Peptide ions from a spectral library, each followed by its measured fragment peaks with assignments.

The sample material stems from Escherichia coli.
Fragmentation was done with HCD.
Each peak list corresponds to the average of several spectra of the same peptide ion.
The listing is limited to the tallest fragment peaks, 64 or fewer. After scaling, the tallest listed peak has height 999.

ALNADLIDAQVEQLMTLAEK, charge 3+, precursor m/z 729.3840
    pic 157.134 / 809 <a_2>
    pic 159.077 / 137
    pic 159.091 / 136
    pic 160.042 / 78
    pic 171.113 / 226
    pic 171.149 / 105
    pic 175.119 / 367
    pic 183.113 / 140
    pic 183.149 / 127
    pic 185.129 / 554 <b_2>
    pic 185.165 / 235
    pic 186.087 / 352 <internal NA>
    pic 187.144 / 172 <internal TL-CO>
    pic 197.129 / 182 <internal TL-H2O>
    pic 199.180 / 153 <internal LI-CO>
    pic 200.103 / 201 <internal AQ>
    pic 201.087 / 124 <internal AE>
    pic 201.123 / 423
    pic 213.160 / 155
    pic 215.139 / 256 <internal TL>
    pic 227.176 / 126 <internal LI>
    pic 240.098 / 174 <internal EQ-H2O>
    pic 242.150 / 121 <internal QL>
    pic 258.108 / 134 <internal EQ>
    pic 258.145 / 192 <y_2-H2O>
    pic 276.156 / 151 <y_2>
    pic 287.200 / 266
    pic 301.115 / 295 <internal NAD>
    pic 315.130 / 273 <internal DAQ>
    pic 347.193 / 479 <y_3>
    pic 353.248 / 221
    pic 367.230 / 109
    pic 370.208 / 146 <b_4>
    pic 371.258 / 373
    pic 389.270 / 206
    pic 410.201 / 149
    pic 460.277 / 323 <y_4>
    pic 468.208 / 114 <b_5-NH3>
    pic 485.236 / 350 <b_5>
    pic 553.298 / 110
    pic 561.326 / 622 <y_5>
    pic 581.295 / 305
    pic 598.320 / 529 <b_6>
    pic 599.314 / 167 <b_6 iso1>
    pic 692.365 / 999 <y_6>
    pic 711.407 / 269 <b_7>
    pic 733.332 / 241
    pic 805.452 / 712 <y_7>
    pic 819.397 / 397
    pic 827.429 / 108
    pic 890.435 / 210
    pic 916.483 / 296 <y_8-NH3>
    pic 933.508 / 602 <y_8>
    pic 1025.527 / 198 <b_10>
    pic 1062.550 / 997 <y_9>
    pic 1161.618 / 504 <y_10>
    pic 1475.739 / 160 <y_13>
Confidence in the match: very high, 99%

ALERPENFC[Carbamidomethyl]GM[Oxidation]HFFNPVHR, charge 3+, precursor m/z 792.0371
    pic 101.071 / 126
    pic 102.055 / 73 <E immonium>
    pic 110.071 / 999 <H immonium>
    pic 112.086 / 58 <R-NH3 immonium>
    pic 120.081 / 369 <F immonium>
    pic 129.102 / 159
    pic 130.086 / 99
    pic 133.043 / 78 <C(cam) immonium>
    pic 136.076 / 212
    pic 143.118 / 87
    pic 147.113 / 153
    pic 157.134 / 193 <a_2>
    pic 158.092 / 78 <y_1-NH3>
    pic 171.113 / 105
    pic 171.149 / 187
    pic 173.128 / 85
    pic 175.119 / 613 <y_1>
    pic 185.129 / 105 <b_2>
    pic 187.071 / 59
    pic 187.144 / 84
    pic 197.128 / 91 <internal PV>
    pic 199.145 / 199
    pic 201.123 / 106
    pic 215.139 / 106
    pic 225.098 / 103
    pic 228.134 / 241
    pic 252.145 / 63
    pic 257.139 / 72 <internal HF-CO>
    pic 279.097 / 217
    pic 285.134 / 63 <internal HF>
    pic 286.141 / 61
    pic 295.151 / 129 <y_2-NH3>
    pic 312.179 / 101 <y_2>
    pic 341.218 / 90
    pic 350.135 / 279
    pic 470.274 / 80 <b_4>
    pic 491.274 / 71 <y_4-NH3>
    pic 508.299 / 314 <y_4>
    pic 527.273 / 63 <y_8²⁺>
    pic 622.344 / 212 <y_5>
    pic 683.820 / 150
    pic 697.816 / 122
    pic 759.365 / 60
    pic 759.872 / 98
    pic 769.410 / 519 <y_6>
    pic 770.703 / 60 <parent-CH4SO³⁺>
    pic 771.041 / 113 <parent-CH4SO³⁺ iso1>
    pic 771.362 / 112 <parent-CH4SO³⁺ iso2>
    pic 810.412 / 186 <b_7>
    pic 870.430 / 61
    pic 901.914 / 63
    pic 916.479 / 434 <y_7>
    pic 929.487 / 97
    pic 957.469 / 208
    pic 1021.452 / 75
    pic 1053.560 / 176
    pic 1089.514 / 76
    pic 1146.542 / 61 <a_10>
    pic 1171.595 / 88
    pic 1174.532 / 161 <b_10>
    pic 1193.593 / 75 <y_10-CH4SO>
    pic 1229.573 / 204
    pic 1242.650 / 98
    pic 1257.567 / 202 <b_11-CH4SO>
Confidence in the match: very high, 99%

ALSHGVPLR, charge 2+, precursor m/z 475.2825
    pic 129.102 / 217
    pic 130.087 / 90
    pic 133.061 / 42
    pic 136.076 / 132
    pic 147.113 / 155
    pic 157.134 / 717 <a_2>
    pic 158.092 / 81 <y_1-NH3>
    pic 166.061 / 40
    pic 169.134 / 43
    pic 175.119 / 473 <y_1>
    pic 179.093 / 60
    pic 183.113 / 57 <internal LS-H2O>
    pic 183.149 / 38 <internal PL-CO>
    pic 185.129 / 293 <b_2>
    pic 195.089 / 83 <internal HG>
    pic 197.104 / 102 <internal SH-CO>
    pic 200.139 / 77
    pic 201.123 / 57 <internal LS>
    pic 204.134 / 36
    pic 208.072 / 59
    pic 211.144 / 36 <internal PL>
    pic 213.088 / 48
    pic 216.098 / 45
    pic 218.151 / 124
    pic 225.098 / 270 <internal SH>
    pic 228.134 / 41
    pic 232.140 / 42
    pic 235.119 / 93
    pic 240.134 / 107
    pic 254.149 / 41 <b_3-H2O>
    pic 258.145 / 76
    pic 282.119 / 75 <internal SHG>
    pic 294.155 / 54 <internal HGV>
    pic 324.139 / 61
    pic 329.127 / 84
    pic 329.179 / 51
    pic 332.193 / 59
    pic 339.706 / 554 <y_6²⁺>
    pic 353.192 / 34
    pic 356.697 / 97
    pic 363.216 / 42
    pic 365.704 / 94
    pic 368.229 / 154 <y_3-NH3>
    pic 374.219 / 40 <y_7-H2O²⁺>
    pic 381.232 / 166
    pic 383.222 / 233 <y_7²⁺>
    pic 385.255 / 289 <y_3>
    pic 393.690 / 99
    pic 447.223 / 40
    pic 457.217 / 55
    pic 463.208 / 49
    pic 466.237 / 41 <b_5>
    pic 484.326 / 118 <y_4>
    pic 541.346 / 999 <y_5>
    pic 565.311 / 50 <b_6>
    pic 574.293 / 35
    pic 633.284 / 82
    pic 647.273 / 67
    pic 665.283 / 80
    pic 678.405 / 209 <y_6>
    pic 689.325 / 70
    pic 723.377 / 55
    pic 764.341 / 151
    pic 765.447 / 315
Confidence in the match: very high, 99%

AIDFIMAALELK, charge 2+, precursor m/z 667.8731
    pic 102.056 / 56 <E immonium>
    pic 104.054 / 74 <M immonium>
    pic 110.072 / 43
    pic 116.072 / 66
    pic 120.082 / 398 <F immonium>
    pic 129.103 / 179 <y_1-H2O>
    pic 130.066 / 53
    pic 130.087 / 104 <y_1-NH3>
    pic 136.077 / 109
    pic 147.077 / 107
    pic 147.114 / 170 <y_1>
    pic 157.135 / 999 <a_2>
    pic 159.093 / 84
    pic 173.130 / 95
    pic 175.120 / 56
    pic 183.150 / 95
    pic 185.130 / 411 <b_2>
    pic 189.088 / 41
    pic 201.125 / 55 <internal ID-CO>
    pic 211.146 / 66
    pic 212.104 / 67
    pic 215.140 / 63
    pic 217.083 / 52
    pic 218.152 / 69
    pic 227.104 / 77
    pic 229.120 / 65 <internal ID>
    pic 229.156 / 106
    pic 232.142 / 79
    pic 233.167 / 65
    pic 235.109 / 136 <internal DF-CO>
    pic 244.131 / 899
    pic 260.199 / 126 <y_2>
    pic 263.105 / 121 <internal DF>
    pic 274.124 / 65 <internal MAA>
    pic 300.158 / 526 <b_3>
    pic 311.173 / 119
    pic 314.174 / 46 <internal ALE>
    pic 356.221 / 144 <internal LEL>
    pic 359.031 / 94
    pic 371.233 / 81 <y_3-H2O>
    pic 385.211 / 59 <internal AALE>
    pic 389.242 / 89 <y_3>
    pic 419.232 / 131 <a_4>
    pic 424.258 / 100
    pic 440.254 / 70
    pic 447.227 / 169 <b_4>
    pic 502.327 / 110 <y_4>
    pic 516.252 / 88
    pic 517.273 / 75
    pic 553.340 / 64
    pic 573.367 / 118 <y_5>
    pic 578.268 / 57
    pic 620.383 / 87
    pic 644.403 / 199 <y_6>
    pic 649.302 / 100
    pic 760.847 / 40
    pic 761.347 / 105
    pic 761.849 / 131
    pic 763.362 / 54
    pic 775.444 / 470 <y_7>
    pic 888.529 / 225 <y_8>
    pic 891.434 / 45
    pic 1035.599 / 113 <y_9>
    pic 1150.625 / 275 <y_10>
Confidence in the match: very high, 99%